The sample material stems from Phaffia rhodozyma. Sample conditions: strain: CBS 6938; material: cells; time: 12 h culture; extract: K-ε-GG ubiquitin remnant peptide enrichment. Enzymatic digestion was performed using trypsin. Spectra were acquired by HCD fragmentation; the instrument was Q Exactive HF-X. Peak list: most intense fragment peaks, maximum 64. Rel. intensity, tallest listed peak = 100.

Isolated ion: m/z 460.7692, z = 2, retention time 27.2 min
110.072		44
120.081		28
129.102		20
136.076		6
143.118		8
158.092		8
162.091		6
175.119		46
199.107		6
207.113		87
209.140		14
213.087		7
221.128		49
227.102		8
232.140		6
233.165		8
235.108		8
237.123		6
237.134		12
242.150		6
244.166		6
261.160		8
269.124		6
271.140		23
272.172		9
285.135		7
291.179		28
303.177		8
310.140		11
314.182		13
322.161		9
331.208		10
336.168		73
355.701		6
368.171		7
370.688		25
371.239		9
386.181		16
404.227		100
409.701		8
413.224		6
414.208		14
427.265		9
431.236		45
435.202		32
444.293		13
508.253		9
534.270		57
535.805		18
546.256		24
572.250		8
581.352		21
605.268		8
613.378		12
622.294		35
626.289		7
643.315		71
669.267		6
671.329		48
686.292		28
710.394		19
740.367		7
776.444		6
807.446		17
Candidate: IPEHLVGR
Posterior probability: 99%
Also possible: none close
Chemical formula: C41H69N13O11
Monoisotopic mass: 919.5240 Da
Mass error: -0.1 ppm
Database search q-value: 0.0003
Neutral mass: 919.524 Da
Stretches of unproven order: none
Marked peaks:
110.072		44 "imm(H)"
120.081		28 "?"
129.102		20 "?"
136.076		6 "?"
143.118		8 "?"
158.092		8 "y1-NH3"
162.091		6 "?"
175.119		46 "y1"
199.107		6 "?"
207.113		87 "?"
209.140		14 "?"
213.087		7 "?"
221.128		49 "?"
227.102		8 "?"
232.140		6 "y2"
233.165		8 "?"
235.108		8 "?"
237.123		6 "?"
237.134		12 "?"
242.150		6 "?"
244.166		6 "?"
261.160		8 "?"
269.124		6 "?"
271.140		23 "?"
272.172		9 "?"
285.135		7 "?"
291.179		28 "y5++"
303.177		8 "?"
310.140		11 "?"
314.182		13 "y3-NH3"
322.161		9 "?"
331.208		10 "y3"
336.168		73 "?"
355.701		6 "y6++"
368.171		7 "?"
370.688		25 "?"
371.239		9 "?"
386.181		16 "?"
404.227		100 "y7++"
409.701		8 "?"
413.224		6 "?"
414.208		14 "?"
427.265		9 "y4-NH3"
431.236		45 "?"
435.202		32 "?"
444.293		13 "y4"
508.253		9 "?"
534.270		57 "?"
535.805		18 "?"
546.256		24 "?"
572.250		8 "?"
581.352		21 "y5"
605.268		8 "?"
613.378		12 "?"
622.294		35 "?"
626.289		7 "?"
643.315		71 "?"
669.267		6 "?"
671.329		48 "?"
686.292		28 "?"
710.394		19 "y6"
740.367		7 "?"
776.444		6 "?"
807.446		17 "y7"